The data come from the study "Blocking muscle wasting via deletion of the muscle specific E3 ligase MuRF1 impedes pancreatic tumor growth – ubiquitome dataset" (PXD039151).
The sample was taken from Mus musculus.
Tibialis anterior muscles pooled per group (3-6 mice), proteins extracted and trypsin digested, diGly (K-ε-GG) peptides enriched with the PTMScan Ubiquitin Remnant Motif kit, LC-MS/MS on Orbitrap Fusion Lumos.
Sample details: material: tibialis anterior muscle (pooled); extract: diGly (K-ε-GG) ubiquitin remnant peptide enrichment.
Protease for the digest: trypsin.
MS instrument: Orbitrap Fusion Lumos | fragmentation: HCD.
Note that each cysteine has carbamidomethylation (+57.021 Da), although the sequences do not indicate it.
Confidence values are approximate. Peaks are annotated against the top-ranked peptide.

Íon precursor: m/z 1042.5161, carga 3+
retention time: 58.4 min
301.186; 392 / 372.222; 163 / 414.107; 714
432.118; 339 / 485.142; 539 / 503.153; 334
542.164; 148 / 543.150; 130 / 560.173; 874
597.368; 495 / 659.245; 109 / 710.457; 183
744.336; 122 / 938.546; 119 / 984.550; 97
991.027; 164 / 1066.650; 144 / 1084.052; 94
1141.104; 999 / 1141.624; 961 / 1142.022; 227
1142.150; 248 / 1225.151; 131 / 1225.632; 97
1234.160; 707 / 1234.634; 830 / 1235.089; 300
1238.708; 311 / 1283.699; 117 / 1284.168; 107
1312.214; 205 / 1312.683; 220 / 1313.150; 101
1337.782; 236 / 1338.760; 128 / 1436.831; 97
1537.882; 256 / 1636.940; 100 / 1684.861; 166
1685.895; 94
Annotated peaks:
* 301.186 = y3
* 372.222 = y4
* 414.107 = b4-H2O
* 432.118 = b4
* 485.142 = b5-H2O
* 503.153 = b5
* 542.164 = b6-H2O
* 543.150 = b6-NH3
* 560.173 = b6
* 597.368 = y6
* 659.245 = b7
* 710.457 = y7
* 984.550 = y19(2+)
* 1066.650 = y10
* 1141.104 = y22(2+)
* 1142.022 = b23-H2O(2+)
* 1225.151 = y24-H2O(2+)
* 1225.632 = y24-NH3(2+)
* 1234.160 = y24(2+)
* 1238.708 = y12
* 1283.699 = y25(2+)
* 1312.214 = y26(2+)
* 1337.782 = y13
* 1436.831 = y14
* 1537.882 = y15
* 1636.940 = y16
Possible sequences:
1. CSN(-nh3)SAGVGEPSETTEVTVVGDKLDIPKAPGK, fair, 70%